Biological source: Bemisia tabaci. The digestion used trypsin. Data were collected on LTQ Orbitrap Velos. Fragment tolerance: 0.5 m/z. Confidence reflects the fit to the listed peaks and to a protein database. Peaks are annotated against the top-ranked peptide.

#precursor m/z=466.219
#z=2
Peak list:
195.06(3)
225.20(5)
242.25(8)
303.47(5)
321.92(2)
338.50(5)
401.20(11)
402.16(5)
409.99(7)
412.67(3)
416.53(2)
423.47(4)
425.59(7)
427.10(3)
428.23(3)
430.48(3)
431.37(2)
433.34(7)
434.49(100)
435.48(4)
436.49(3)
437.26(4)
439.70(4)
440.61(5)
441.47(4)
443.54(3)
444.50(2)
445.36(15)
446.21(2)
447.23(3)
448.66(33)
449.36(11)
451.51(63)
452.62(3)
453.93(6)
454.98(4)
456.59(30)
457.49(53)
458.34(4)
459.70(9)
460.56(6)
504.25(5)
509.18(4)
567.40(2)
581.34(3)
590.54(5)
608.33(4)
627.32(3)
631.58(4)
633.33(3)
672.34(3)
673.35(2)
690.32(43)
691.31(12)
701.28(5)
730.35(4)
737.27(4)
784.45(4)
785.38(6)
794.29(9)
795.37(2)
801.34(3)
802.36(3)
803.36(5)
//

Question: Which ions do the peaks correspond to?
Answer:
mz,ion
509.18,y5
608.33,y6
737.27,y7
794.29,y8
195.06,b2
581.34,b6
785.38,b8
457.49,parent-H2O^2
795.37,y8 iso1

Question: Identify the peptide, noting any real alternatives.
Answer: HGEVGTGM[Oxidation]K
Confidence: 0.99

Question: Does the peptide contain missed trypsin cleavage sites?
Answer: No.

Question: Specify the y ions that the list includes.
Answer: y5, y6, y7 and y8.